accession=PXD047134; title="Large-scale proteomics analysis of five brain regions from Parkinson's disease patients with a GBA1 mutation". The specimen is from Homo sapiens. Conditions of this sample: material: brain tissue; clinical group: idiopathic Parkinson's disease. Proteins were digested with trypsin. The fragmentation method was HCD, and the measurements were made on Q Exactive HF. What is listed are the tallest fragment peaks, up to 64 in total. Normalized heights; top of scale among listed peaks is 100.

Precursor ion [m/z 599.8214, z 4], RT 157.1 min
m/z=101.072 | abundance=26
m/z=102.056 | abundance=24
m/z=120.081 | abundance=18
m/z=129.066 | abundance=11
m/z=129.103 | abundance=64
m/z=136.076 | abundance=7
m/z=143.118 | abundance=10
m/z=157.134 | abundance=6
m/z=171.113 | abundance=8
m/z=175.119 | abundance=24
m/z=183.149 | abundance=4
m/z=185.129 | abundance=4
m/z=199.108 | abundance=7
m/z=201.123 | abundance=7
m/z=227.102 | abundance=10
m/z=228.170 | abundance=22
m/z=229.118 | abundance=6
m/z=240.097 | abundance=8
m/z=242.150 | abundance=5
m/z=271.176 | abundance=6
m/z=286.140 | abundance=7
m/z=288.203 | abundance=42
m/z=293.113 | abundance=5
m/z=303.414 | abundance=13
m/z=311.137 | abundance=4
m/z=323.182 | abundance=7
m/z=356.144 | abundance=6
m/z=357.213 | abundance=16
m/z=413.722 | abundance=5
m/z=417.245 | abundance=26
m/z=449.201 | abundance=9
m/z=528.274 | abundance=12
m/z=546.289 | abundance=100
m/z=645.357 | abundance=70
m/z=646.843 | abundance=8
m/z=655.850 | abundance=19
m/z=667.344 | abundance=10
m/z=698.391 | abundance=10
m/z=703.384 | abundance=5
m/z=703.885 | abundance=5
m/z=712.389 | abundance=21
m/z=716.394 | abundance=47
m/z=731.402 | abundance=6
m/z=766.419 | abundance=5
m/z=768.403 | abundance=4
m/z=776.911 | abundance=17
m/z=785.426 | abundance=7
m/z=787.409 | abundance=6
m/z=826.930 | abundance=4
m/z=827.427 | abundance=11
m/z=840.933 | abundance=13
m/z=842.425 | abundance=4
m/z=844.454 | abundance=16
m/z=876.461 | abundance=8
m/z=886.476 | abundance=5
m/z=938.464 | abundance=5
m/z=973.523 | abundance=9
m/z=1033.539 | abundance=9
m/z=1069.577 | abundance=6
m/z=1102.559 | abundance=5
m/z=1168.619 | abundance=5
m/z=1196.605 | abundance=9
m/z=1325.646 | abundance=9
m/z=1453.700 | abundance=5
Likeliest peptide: VKEYFVFRPGSIEQAVEEIR
Match probability: 0.98
Not ruled out: none
Formula: C110H170N28O32
Error: +1.2 ppm
Matched intensity: 73%
Bond coverage: 14 of 19
From protein: Tumor protein p63-regulated gene 1-like protein (TPRG1L, Q5T0D9)
Location: 60-79
Protein's organism: Homo sapiens
Neutral mass: 2395.256 Da
Stretches of unproven order: V1-K2, Y4-F5, F7-R8, P9-S11
Assignments: 175.119 [y1], 288.203 [y2], 417.245 [y3], 546.289 [y4], 645.357 [y5], 323.182 [y5++], 716.394 [y6], 844.454 [y7], 228.170 [b2], 357.213 [b3], 667.344 [b5], 766.419 [b6], 1069.577 [b8], 655.850 [b11++], 712.389 [b12++], 776.911 [b13++], 840.933 [b14++], 876.461 [b15++], 271.176 [y2-NH3], 528.274 [y4-H2O], 698.391 [y6-H2O], 827.427 [y7-NH3], 413.722 [y7-H2O++], 646.843 [b11-H2O++], 703.384 [b12-H2O++], 703.885 [b12-NH3++], 768.403 [b13-NH3++], 143.118 [internal-AV-CO], 171.113 [internal-AV], 201.123 [internal-SI], 229.118 [internal-VE], 293.113 [internal-EY], 311.137 [internal-YF], 101.072 [Imm-Q], 102.056 [Imm-E], 120.081 [Imm-F], 136.076 [Imm-Y]